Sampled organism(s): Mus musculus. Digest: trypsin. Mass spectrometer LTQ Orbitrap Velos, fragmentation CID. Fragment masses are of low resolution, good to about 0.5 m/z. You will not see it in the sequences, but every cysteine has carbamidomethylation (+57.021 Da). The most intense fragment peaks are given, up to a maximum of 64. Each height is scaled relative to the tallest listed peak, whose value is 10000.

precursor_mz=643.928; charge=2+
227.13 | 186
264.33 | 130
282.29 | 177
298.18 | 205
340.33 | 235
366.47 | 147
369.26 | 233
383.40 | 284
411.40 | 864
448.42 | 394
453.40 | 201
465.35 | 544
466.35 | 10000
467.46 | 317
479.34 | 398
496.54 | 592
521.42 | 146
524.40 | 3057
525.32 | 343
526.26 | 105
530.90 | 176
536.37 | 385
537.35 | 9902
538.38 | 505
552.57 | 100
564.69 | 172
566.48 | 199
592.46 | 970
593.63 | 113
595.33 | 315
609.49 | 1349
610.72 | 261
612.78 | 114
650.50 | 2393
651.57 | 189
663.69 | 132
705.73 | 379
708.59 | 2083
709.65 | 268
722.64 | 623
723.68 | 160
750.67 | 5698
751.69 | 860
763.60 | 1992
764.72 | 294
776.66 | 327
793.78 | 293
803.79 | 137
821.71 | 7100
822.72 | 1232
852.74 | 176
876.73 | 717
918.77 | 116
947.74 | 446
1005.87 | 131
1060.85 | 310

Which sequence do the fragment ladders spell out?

Precursor (2+) at m/z 643.928: neutral mass 1285.841 Da.

The y-ion series, read from the C-terminus, with a start of 19.018 (water plus a proton):
y ion 282.29: +263.27 = a stretch of undetermined residues
y ion 369.26: +86.97 = S
y ion 466.35: +97.09 = P
y ion 537.35: +71.00 = A
y ion 650.50: +113.15 = L/I
y ion 763.60: +113.10 = L/I
y ion 876.73: +113.13 = L/I
y ion 947.74: +71.01 = A
y ion 1060.85: +113.11 = L/I
Whole peptide (MH+) minus the last y ion: 226.00 = possibly E + P, or L/I + L/I (order not shown)

b-ion series, N-terminus onward, starting at 1.007 (a proton):
b ion 340.33: +339.32 = a stretch of undetermined residues
b ion 411.40: +71.07 = A
b ion 524.40: +113.00 = L/I
b ion 750.67: +226.27 = possibly E + P, or L/I + L/I (order not shown)
b ion 821.71: +71.04 = A
b ion 918.77: +97.06 = P
Subtracting water and the last b ion from MH+: 350.07 = a stretch of undetermined residues

Result: [226.00]LALLLAPS[263.27], incomplete where a mass is shown. Any L could be I.

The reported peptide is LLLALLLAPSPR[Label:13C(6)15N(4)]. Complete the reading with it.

LL weighs 226.168, for the gap of 226.00.
PR[Label:13C(6)15N(4)] weighs 263.162, for the gap of 263.27.
Its calculated mass is 1285.836 Da, and the precursor gives 1285.841.

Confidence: very strong, 99%
Ions assigned: y2 at 282.29; b3 at 340.33; y3 at 369.26; a4 at 383.40; b4 at 411.40; y4-18 at 448.42; y9-18^2 at 465.35; y4 at 466.35; y4 13C at 467.46; a5 at 496.54; b5 at 524.40; b5 13C at 525.32; y5 at 537.35; y5 13C at 538.38; a6 at 609.49; y6 at 650.50; y6 13C at 651.57; a7 at 722.64; b7 at 750.67; b7 13C at 751.69; y7 at 763.60; y7 13C at 764.72; a8 at 793.78; b8 at 821.71; b8 13C at 822.72; y8 at 876.73; b9 at 918.77; y9 at 947.74; y10 at 1060.85